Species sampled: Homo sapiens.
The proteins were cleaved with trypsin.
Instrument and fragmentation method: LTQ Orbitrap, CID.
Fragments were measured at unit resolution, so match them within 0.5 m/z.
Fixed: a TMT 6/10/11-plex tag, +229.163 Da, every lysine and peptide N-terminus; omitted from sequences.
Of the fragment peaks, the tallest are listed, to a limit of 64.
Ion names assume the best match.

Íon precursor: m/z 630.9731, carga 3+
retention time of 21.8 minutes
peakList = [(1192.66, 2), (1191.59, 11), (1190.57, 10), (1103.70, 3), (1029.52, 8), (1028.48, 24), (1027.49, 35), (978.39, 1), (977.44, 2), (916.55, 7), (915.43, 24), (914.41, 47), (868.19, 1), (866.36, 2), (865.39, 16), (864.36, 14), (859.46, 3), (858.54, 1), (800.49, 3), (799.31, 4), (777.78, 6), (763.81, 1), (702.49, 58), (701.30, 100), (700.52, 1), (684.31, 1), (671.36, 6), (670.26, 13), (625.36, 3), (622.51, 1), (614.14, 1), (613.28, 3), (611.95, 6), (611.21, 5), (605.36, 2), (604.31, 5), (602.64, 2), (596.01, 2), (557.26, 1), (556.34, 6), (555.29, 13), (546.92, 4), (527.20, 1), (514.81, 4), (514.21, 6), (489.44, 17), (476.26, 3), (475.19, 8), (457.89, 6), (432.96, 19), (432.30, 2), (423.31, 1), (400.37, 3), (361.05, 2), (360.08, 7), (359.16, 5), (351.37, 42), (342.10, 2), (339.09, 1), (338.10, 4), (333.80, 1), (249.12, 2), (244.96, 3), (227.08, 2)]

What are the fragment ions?
- y2 +YR, 338.10
- y3 +H, 475.19
- y4 +E, 604.31
- y5 +P, 701.30
- y5(2+), 351.37
- y6 +Y, 864.36
- y6(2+), 432.96
- y7 +L, 977.44
- y7(2+), 489.44
- y8(2+) +D, 546.92
- y9(2+) +E, 611.21
- b1 +E, 359.16
- b3 +PV, 555.29
- b4 +D, 670.26
- b5 +E, 799.31
- b6 +D, 914.41
- b6(2+), 457.89
- b7 +L, 1027.49
- b7(2+), 514.21
- b8 +Y, 1190.57
- y3 M+1, 476.26
- b3 M+1, 556.34
- y4 M+1, 605.36
- b4 M+1, 671.36
- y5 M+1, 702.49
- b6 M+1, 915.43
- b7 M+1, 1028.48

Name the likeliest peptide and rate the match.
EPVDEDLYPEHYR
Confidence: 0.99
Other candidates: -

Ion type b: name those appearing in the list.
b1, b3, b4, b5, b6, b7 and b8.

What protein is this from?
DNA (cytosine-5)-methyltransferase 1 (DNMT1, P26358), residues 962 to 974.

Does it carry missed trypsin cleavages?
None present.

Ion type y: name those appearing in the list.
y2, y3, y4, y5, y6, y7, y8 and y9.